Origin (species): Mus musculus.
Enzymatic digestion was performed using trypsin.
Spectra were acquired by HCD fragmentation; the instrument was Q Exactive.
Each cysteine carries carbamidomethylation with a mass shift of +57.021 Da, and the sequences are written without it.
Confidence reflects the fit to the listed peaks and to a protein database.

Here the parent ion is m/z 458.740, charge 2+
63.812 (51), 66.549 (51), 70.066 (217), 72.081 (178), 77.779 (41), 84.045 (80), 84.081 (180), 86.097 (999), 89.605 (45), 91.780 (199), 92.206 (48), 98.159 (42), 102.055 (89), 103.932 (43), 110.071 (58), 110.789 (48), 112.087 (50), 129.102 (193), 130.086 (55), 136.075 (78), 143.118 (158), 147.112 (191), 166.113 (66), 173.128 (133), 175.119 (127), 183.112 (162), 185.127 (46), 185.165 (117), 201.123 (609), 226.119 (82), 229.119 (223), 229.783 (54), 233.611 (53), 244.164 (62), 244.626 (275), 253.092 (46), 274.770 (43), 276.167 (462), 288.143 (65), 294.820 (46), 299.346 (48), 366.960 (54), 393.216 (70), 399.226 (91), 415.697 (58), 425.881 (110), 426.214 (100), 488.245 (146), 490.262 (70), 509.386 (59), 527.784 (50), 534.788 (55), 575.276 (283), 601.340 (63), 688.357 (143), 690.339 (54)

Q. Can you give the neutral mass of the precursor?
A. The value is 915.465 Da, the product of (m/z − 1.00728) and 2.

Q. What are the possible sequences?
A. EVISPDTR, probability 98%

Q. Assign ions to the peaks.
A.
ion	m/z
y1	175.119
y2	276.167
y4	488.245
y4^2	244.626
y5	575.276
y5^2	288.143
y6	688.357
b2	229.119
a1	102.055
a2	201.123
Imm-P	70.066
Imm-V	72.081
Imm-E-H2O	84.045
Imm-L/I	86.097
Imm-R-NH3	112.087

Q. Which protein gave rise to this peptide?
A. NADH-cytochrome b5 reductase 3 (Cyb5r3, Q9DCN2), residues 51 to 58.